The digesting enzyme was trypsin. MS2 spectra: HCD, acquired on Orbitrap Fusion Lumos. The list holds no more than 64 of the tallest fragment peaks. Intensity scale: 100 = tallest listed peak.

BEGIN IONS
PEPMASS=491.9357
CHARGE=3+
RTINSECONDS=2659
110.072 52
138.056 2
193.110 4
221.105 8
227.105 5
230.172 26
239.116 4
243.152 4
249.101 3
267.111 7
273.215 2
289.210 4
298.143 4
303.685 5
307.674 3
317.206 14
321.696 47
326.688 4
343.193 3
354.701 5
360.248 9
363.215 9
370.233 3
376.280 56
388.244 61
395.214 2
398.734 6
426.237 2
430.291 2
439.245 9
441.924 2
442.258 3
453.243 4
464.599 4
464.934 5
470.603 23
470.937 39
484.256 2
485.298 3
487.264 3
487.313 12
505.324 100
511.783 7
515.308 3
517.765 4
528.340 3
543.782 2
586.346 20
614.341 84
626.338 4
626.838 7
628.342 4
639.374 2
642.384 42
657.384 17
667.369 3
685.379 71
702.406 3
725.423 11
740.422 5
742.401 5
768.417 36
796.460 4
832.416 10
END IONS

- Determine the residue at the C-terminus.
  That is lysine (K).

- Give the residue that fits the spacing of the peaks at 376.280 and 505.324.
  The residue mass of glutamate (E) is 129.043, which matches the gap of 129.044.

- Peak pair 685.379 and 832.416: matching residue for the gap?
  Gap of 147.037 observed, consistent with residue mass 147.035 for methionine (M) with oxidation.

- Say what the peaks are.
  m/z 376.280: y1 +K[TMT6plex]
m/z 505.324: y2 +E
m/z 642.384: y3 +H
m/z 321.696: y3++
m/z 395.214: y4++ +M[Oxidation]
m/z 543.782: y7++ +PEA
m/z 317.206: b1 +[TMT6plex]-S
m/z 388.244: b2 +A
m/z 485.298: b3 +P
m/z 614.341: b4 +E
m/z 685.379: b5 +A
m/z 832.416: b6 +M[Oxidation]
m/z 487.313: y2-H2O
m/z 725.423: y4-CH4SO
m/z 363.215: y4-CH4SO++
m/z 796.460: y5-CH4SO
m/z 511.783: y7-CH4SO++
m/z 370.233: b2-H2O
m/z 667.369: b5-H2O
m/z 768.417: b6-CH4SO
m/z 289.210: a1
m/z 360.248: a2
m/z 586.346: a4
m/z 657.384: a5
m/z 470.603: p-CH4SO+++
m/z 227.105: int. PE
m/z 239.116: int. HE-CO
m/z 249.101: int. HE-H2O
m/z 267.111: int. HE
m/z 298.143: int. APE
m/z 110.072: Imm-H
m/z 230.172: tag ion
m/z 470.937: p-CH4SO+++ isotope

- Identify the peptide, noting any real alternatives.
  [TMT6plex]-SAPEAM[Oxidation]HEK[TMT6plex] [very strong]